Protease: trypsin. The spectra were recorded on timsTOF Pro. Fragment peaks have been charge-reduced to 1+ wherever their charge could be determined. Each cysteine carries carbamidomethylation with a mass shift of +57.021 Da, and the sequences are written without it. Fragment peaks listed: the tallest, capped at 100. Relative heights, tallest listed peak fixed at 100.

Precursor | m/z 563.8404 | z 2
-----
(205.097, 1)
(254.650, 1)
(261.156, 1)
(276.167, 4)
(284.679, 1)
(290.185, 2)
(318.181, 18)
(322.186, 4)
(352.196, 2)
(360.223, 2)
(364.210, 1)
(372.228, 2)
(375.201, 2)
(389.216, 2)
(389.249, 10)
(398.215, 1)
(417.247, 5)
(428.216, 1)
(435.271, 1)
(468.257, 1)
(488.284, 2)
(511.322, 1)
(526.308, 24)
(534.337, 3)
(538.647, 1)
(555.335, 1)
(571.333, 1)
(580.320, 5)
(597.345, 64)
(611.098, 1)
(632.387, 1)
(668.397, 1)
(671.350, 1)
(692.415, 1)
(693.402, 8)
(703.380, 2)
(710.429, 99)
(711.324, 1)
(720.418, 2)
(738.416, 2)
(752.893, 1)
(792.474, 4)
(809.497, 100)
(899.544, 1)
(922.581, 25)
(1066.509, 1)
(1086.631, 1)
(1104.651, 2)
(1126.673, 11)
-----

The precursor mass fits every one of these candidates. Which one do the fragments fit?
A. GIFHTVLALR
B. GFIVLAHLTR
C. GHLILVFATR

B; GFIVLAHLTR. In terms of matched b and y ions, the counts are 2 for A, 10 for B and 2 for C.

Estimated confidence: 0.99
Assignments:
205.097: b2
276.167: y2
290.185: a3
318.181: b3
322.186: internal-LAH
352.196: internal-HLT
389.249: y3
417.247: b4
435.271: internal-LAHL
526.308: y4
580.320: y5-NH3
597.345: y5
692.415: y6-H2O
693.402: y6-NH3
710.429: y6
720.418: b7-H2O
792.474: y7-NH3
809.497: y7
922.581: y8
1126.673: precursor